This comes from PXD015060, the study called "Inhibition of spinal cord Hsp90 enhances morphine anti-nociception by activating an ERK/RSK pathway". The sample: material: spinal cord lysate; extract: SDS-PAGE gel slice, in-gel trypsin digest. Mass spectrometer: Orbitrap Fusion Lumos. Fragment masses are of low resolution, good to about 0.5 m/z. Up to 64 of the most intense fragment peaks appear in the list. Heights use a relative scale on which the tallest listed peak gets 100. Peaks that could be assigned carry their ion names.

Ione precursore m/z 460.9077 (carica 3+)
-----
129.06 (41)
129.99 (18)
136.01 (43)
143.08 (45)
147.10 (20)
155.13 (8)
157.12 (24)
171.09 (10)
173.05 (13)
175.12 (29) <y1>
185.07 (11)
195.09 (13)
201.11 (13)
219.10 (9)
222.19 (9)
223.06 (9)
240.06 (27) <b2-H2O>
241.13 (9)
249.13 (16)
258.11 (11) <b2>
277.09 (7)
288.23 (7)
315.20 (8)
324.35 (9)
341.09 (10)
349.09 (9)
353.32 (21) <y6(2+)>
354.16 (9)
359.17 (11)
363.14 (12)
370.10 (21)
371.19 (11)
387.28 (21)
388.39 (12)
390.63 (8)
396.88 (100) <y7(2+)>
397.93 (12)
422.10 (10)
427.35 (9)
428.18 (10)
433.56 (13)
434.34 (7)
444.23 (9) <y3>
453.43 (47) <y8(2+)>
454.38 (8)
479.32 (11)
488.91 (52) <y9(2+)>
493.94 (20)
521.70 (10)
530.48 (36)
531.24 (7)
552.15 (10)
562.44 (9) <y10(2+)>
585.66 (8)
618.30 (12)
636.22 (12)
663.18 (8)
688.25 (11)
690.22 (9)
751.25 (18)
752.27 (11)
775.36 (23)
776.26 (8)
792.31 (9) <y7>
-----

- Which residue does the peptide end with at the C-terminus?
  Arginine, i.e. R.

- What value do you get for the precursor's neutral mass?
  Evaluating 3 × (m/z − 1.00728) gives 1379.701 Da.

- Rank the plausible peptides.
  EQM[Oxidation]AISGGFIRR, secure, 99%